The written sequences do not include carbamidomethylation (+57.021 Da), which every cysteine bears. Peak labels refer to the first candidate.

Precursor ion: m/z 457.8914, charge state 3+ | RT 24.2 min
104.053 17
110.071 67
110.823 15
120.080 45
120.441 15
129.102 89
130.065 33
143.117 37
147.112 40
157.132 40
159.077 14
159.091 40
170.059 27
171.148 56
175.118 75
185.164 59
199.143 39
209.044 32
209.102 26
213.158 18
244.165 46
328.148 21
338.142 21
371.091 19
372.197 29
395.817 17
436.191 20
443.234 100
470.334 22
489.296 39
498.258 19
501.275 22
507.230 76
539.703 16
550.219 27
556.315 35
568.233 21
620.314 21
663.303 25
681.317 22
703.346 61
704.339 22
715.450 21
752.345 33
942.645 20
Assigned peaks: 104.053 [immonium M], 110.071 [immonium H], 175.118 [y1], 338.142 [b3], 372.197 [y3-CH4SO], 436.191 [y3], 443.234 [y4-CH4SO], 507.230 [y4], 550.219 [b5-H2O], 556.315 [y5-CH4SO], 568.233 [b5], 620.314 [y5], 663.303 [b6-H2O], 681.317 [b6], 752.345 [b7]
Sequence: EAHETLAIAM[Oxidation]NR (99%)
PTMs: oxidation on M10 | Chemical formula: C56H94N18O20S | Theoretical neutral mass: 1370.6612 Da | Bond coverage: 7 of 11 | From protein: Glutamate synthase [NADPH] large chain (gltB, A0A0K2GHL8) | Residues whose order the peaks leave open: E1-H3, E4-T5, M10-N11

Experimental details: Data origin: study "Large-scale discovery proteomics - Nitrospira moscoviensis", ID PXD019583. Material from Nitrospira moscoviensis was analysed. Sample conditions: run type: fraction series; strain: M-1; genome: NZ_CP011801.1; material: cells; medium: NOB mineral salts medium with nitrite; setting: membrane bioreactor, steady state; extract: soluble protein fraction, high pH reversed-phase fractionated; fraction: high pH fraction 4. Digestion enzyme: trypsin. MS used: Q Exactive.